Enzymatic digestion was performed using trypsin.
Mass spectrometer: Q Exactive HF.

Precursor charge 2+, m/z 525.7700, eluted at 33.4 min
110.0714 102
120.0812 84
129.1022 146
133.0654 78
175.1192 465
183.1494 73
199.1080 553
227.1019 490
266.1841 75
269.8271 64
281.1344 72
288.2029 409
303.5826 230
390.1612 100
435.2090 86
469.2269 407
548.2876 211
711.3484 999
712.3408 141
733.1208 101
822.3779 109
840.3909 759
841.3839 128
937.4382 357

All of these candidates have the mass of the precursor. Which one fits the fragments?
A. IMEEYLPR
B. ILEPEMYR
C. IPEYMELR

C
Per candidate, the matched b and y ions number 3 for A, 3 for B and 7 for C.

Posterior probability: 0.99
Identified fragments:
- 175.1192: y1
- 183.1494: a2
- 199.1080: internal PE-CO
- 227.1019: internal PE
- 288.2029: y2
- 469.2269: y7²⁺
- 548.2876: y4
- 711.3484: y5
- 822.3779: y6-H2O
- 840.3909: y6
- 937.4382: y7